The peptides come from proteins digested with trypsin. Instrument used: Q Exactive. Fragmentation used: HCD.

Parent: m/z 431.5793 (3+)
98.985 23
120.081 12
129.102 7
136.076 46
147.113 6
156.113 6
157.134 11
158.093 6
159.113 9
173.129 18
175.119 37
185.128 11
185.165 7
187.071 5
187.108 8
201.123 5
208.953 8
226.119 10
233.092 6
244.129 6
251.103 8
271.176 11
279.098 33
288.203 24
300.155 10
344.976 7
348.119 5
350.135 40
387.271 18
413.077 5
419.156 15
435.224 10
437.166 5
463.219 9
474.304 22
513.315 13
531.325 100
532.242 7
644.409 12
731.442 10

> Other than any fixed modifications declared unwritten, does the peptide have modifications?
Negative.

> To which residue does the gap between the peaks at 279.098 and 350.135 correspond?
Delta = 71.037; match: alanine (A) (residue mass 71.037).

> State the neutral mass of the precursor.
From (m/z − 1.00728) × 3 we get 1291.716 Da.

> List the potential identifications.
* YDAIVSLGSVIR - 99%

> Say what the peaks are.
175.119 is y1, 288.203 is y2, 387.271 is y3, 474.304 is y4, 531.325 is y5, 644.409 is y6, 731.442 is y7, 279.098 is b2, 350.135 is b3, 463.219 is b4, 158.093 is y1-NH3, 271.176 is y2-NH3, 513.315 is y5-H2O, 251.103 is a2, 435.224 is a4, 157.134 is int(AI-CO), 159.113 is int(VS-CO), 173.129 is int(SL-CO), 185.128 is int(AI), 187.071 is int(DA), 187.108 is int(VS), 201.123 is int(SL), 226.119 is int(GSV-H2O), 244.129 is int(GSV), 300.155 is int(DAI), 136.076 is Imm-Y

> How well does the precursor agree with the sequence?
The expected m/z is 431.5785, making the error +1.9 ppm.

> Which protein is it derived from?
6,7-dimethyl-8-ribityllumazine synthase (ribH, B6EI99), residues 73 to 84.

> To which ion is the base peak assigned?
What appears at m/z 531.325 is y5, namely the last 5 residues (GSVIR), charge 1+.